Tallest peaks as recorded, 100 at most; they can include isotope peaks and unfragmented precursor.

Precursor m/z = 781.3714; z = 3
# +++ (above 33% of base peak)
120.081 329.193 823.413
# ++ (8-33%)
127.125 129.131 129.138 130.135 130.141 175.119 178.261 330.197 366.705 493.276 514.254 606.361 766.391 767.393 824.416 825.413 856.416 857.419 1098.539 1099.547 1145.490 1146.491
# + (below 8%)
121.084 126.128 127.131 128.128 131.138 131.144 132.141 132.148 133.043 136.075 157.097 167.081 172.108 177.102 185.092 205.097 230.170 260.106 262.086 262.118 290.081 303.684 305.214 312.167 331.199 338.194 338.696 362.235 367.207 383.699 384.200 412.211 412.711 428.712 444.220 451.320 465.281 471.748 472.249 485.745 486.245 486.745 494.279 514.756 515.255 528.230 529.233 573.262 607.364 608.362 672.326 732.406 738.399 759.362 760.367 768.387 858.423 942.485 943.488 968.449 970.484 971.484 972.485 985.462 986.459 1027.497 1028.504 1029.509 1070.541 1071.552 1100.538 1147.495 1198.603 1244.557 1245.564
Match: [TMTpro]-GMLC[Carbamidomethyl]GFGAVC[Carbamidomethyl]EPSVEDPGR (confidence 0.99)
Modified residues: a TMTpro tag on the N-terminus, carbamidomethylation on C4 and carbamidomethylation on C10
Chemical formula: C92[13C]7H157N25[15N]2O32S3
Theoretical neutral mass: 2341.0826 Da
Precursor mass error: +4.2 ppm
Protein match: Agrin (Agrn, A2ASQ1)
Species: Mus musculus
Order not fixed by the main ion series: P17-G18
Annotation: 175.119 y1 | 329.193 y3 | 444.220 y4 | 573.262 y5 | 672.326 y6 | 759.362 y7 | 856.416 y8 | 428.712 y8 2+ | 985.462 y9 | 1145.490 y10 | 1244.557 y11 | 362.235 b1 | 493.276 b2 | 606.361 b3 | 766.391 b4 | 823.413 b5 | 970.484 b6 | 1027.497 b7 | 1098.539 b8 | 312.167 y3-NH3 | 465.281 a2 | 738.399 a4 | 942.485 a6 | 1070.541 a8 | 157.097 PS-CO internal | 167.081 PS-H2O internal | 177.102 GF-CO internal | 185.092 PS internal | 205.097 GF internal | 260.106 VC[Carbamidomethyl] internal | 262.086 C[Carbamidomethyl]E-CO internal | 262.118 GFG internal | 290.081 C[Carbamidomethyl]E internal | 528.230 PSVED internal | 120.081 immonium F | 133.043 immonium C(cam) | 305.214 cleaved tag | 126.128 tag reporter | 127.125 tag reporter | 127.131 tag reporter | 128.128 tag reporter | 129.131 tag reporter | 129.138 tag reporter | 130.135 tag reporter | 130.141 tag reporter | 131.138 tag reporter | 131.144 tag reporter | 132.141 tag reporter | 132.148 tag reporter | 121.084 immonium F M+1 | 330.197 y3 M+1 | 331.199 y3 M+2 | 494.279 b2 M+1 | 529.233 PSVED internal M+1 | 607.364 b3 M+1 | 608.362 b3 M+2 | 760.367 y7 M+1 | 767.393 b4 M+1 | 824.416 b5 M+1 | 825.413 b5 M+2 | 857.419 y8 M+1 | 858.423 y8 M+2 | 943.488 a6 M+1 | 986.459 y9 M+1 | 1028.504 b7 M+1 | 1029.509 b7 M+2 | 1071.552 a8 M+1 | 1099.547 b8 M+1 | 1146.491 y10 M+1 | 1147.495 y10 M+2 | 1245.564 y11 M+1

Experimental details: The biological material was derived from Mus musculus. Recorded for this sample: material: heart. Proteolysis was carried out with trypsin. Fragmentation: HCD; instrument: Orbitrap Fusion Lumos.